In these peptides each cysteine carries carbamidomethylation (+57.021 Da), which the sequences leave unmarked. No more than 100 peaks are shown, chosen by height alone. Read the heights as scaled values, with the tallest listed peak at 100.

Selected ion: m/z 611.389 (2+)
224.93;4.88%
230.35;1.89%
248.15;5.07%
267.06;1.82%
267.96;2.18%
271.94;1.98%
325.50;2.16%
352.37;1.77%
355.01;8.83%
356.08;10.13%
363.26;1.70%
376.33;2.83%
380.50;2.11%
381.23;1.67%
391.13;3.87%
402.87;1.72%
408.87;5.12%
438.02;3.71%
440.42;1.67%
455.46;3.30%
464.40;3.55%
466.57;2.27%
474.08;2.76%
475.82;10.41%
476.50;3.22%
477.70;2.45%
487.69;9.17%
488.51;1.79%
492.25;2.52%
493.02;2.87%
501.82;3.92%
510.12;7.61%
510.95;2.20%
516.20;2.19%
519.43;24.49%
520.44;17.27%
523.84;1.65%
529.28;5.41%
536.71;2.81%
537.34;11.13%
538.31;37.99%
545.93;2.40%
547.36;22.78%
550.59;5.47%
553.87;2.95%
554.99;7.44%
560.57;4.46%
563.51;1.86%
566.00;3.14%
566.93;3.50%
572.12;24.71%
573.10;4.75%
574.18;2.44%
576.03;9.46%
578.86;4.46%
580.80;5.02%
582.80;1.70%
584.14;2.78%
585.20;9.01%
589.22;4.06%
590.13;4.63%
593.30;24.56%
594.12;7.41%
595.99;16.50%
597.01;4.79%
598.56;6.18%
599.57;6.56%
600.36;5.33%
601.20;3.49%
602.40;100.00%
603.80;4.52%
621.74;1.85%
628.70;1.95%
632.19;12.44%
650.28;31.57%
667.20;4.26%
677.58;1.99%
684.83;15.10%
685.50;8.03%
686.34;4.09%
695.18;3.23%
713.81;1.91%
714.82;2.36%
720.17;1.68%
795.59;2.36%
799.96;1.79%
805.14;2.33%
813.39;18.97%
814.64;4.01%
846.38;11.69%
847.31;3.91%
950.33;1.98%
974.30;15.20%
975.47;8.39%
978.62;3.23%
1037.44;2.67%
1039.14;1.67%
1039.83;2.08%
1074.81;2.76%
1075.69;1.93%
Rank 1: LASHKLPVKTK 0.99
Elemental formula: C56H100N16O14
Matched intensity: 50%
Bonds covered: 8 of 10
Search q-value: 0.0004
From protein: Large ribosomal subunit protein uL16 (rplP, A0A2T5IP78)
Residues: 120-130
Precursor neutral mass: 1220.763 Da
Annotated peaks: p-H2O++ = 602.40, b10++ = 538.31, b6+ = 650.28, y5+ = 572.12, y9++ = 519.43, y7+ = 813.39, b9+ = 974.30, b6-H2O+ = 632.19, b8+ = 846.38, b5+ = 537.34, y8++ = 475.82, b9++ = 487.69, b9+ isotope = 975.47, y6+ = 685.50, y2+ = 248.15, y5+ isotope = 573.10, y6+ isotope = 686.34, b8+ isotope = 847.31, b4-H2O+ = 391.13, y3+ = 376.33, y9+ = 1037.44

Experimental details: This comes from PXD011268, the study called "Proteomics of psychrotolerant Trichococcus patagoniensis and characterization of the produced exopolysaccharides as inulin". The sample was taken from Trichococcus patagoniensis. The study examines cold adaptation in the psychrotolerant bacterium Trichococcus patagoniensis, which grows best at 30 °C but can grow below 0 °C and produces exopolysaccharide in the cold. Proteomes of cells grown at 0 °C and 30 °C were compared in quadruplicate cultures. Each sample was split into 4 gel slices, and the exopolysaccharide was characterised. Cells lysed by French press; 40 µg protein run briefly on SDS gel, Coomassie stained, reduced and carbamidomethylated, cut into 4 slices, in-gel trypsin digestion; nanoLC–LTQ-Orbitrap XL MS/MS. Sample conditions: strain: DSM 18806T; material: cells; treatment: growth at 30 °C; extract: French press lysate, in-gel tryptic digest; fraction: gel slice b. The digestion used trypsin. Fragmentation was done with CID. Fragment masses are of low resolution, good to about 0.5 m/z.